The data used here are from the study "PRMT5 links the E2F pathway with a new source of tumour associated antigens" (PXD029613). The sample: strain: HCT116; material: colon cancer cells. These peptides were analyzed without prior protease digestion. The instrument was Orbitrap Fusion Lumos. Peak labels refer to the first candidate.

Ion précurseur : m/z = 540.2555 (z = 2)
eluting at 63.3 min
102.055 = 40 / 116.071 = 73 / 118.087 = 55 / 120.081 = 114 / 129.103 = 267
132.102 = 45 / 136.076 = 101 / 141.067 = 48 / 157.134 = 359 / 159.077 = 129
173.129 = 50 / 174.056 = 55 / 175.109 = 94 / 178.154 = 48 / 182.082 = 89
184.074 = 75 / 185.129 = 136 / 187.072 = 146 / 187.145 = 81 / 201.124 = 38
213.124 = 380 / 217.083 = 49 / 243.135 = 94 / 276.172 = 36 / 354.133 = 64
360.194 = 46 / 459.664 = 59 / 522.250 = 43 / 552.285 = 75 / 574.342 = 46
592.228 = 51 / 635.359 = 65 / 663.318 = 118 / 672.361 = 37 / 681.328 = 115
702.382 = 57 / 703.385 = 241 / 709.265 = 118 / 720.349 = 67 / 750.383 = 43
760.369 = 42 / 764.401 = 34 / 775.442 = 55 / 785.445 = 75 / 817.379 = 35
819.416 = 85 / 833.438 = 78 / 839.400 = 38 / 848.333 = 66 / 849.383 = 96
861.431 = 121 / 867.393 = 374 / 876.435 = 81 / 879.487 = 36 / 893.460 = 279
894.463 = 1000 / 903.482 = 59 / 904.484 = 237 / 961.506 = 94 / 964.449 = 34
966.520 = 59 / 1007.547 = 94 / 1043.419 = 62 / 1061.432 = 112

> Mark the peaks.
{"Imm-E": 102.055, "y1": 116.071, "Imm-F": 120.081, "a2": 159.077, "b2": 187.072, "y2": 213.124, "y3": 360.194, "internal EFKF": 552.285, "b5": 592.228, "y5": 635.359, "y6": 764.401, "a7": 839.400, "b7-H2O": 849.383, "b7": 867.393, "b8": 964.449}

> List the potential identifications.
GEEEFKFPP 0.99

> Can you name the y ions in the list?
y1, y2, y3, y5 and y6.

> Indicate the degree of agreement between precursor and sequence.
By calculation the m/z is 540.2558, which means an error of -0.6 ppm.